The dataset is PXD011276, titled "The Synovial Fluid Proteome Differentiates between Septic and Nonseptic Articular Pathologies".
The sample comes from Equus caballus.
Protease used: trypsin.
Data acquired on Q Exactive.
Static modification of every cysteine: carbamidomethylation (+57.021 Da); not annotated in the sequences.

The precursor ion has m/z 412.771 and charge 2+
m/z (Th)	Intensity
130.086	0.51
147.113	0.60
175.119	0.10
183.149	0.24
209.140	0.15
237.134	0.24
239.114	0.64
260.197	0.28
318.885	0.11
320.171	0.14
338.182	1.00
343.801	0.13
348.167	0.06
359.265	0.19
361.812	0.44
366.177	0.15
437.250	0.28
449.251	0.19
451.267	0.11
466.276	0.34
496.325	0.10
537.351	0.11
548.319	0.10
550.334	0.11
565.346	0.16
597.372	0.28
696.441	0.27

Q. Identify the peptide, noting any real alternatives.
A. KVTHVLK
Estimated probability: 0.99

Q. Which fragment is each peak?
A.
y1-NH3+	130.086
y1+	147.113
internal HV-CO	209.140
internal HV	237.134
internal TH	239.114
y2+	260.197
internal VTH-H2O	320.171
internal VTH	338.182
y3+	359.265
internal VTHV	437.250
b4-NH3+	449.251
internal THVL	451.267
b4+	466.276
y4+	496.325
a5+	537.351
b5-NH3+	548.319
b5+	565.346
y5+	597.372
y6+	696.441

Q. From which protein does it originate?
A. Stromelysin-1 (MMP3, Q28397), residues 464 to 470.